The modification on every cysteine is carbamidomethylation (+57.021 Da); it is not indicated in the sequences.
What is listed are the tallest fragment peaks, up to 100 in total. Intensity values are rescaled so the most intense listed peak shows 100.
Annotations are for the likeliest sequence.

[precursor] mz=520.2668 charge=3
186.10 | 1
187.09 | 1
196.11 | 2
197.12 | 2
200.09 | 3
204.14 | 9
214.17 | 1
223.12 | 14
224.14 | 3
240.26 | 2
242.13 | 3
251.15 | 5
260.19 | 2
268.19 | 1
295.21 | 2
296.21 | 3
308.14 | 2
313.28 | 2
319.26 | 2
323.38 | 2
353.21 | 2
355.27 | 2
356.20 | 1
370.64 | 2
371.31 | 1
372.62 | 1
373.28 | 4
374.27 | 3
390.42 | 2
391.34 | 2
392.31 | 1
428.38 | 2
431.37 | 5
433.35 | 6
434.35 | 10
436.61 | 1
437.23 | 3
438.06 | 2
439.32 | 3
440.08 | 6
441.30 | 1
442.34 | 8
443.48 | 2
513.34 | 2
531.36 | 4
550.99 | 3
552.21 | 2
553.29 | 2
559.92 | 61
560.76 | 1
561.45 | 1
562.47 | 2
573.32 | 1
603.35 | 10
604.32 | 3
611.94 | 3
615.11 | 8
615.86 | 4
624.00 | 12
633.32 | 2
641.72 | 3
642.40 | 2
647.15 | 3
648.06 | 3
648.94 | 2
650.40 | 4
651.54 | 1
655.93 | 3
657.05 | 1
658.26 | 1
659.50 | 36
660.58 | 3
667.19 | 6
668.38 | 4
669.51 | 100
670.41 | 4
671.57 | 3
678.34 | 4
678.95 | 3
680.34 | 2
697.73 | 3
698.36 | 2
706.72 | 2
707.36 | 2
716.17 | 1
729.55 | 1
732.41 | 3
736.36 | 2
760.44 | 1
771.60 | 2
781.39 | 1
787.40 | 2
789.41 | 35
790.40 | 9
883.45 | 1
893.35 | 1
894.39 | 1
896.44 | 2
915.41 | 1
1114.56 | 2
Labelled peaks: 204.14 y2 +GK; 431.37 y8++; 531.36 y10++ +AE; 559.92 y11++ +G; 624.00 y12++ +Q; 659.50 y13++ +A; 242.13 b2 +QI; 313.28 b3 +A; 698.36 b7; 678.34 b13++; 296.21 b3-NH3; 669.51 b13-H2O++; 434.35 y13-NH3+++ or y13-H2O+++
Peptide call: QIAQGAETDRAVDGK
Match confidence: near certain
Formula: C63H107N21O25
Calculated monoisotopic mass: 1557.7747 Da
Mass error: +2.5 ppm
Bonds covered: 6 of 14
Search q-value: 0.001
From protein: Sigma factor sigB regulation protein rsbU (rsbU, Q6MKI6)
Order not fixed by the main ion series: Q1-I2, A6-E7, T8-D13, G14-K15

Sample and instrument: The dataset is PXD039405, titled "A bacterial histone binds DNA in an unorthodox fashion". Experimental condition: organism: Bdellovibrio bacteriovorus; material: cells; extract: sucrose gradient top fraction (soluble cytosolic proteins); method: LTQ Orbitrap Velos, CID, 120 min stepped gradient. Digestion protease: trypsin. Note that fragmentation was by CID. The fragment scans are low resolution (about ±0.5 m/z).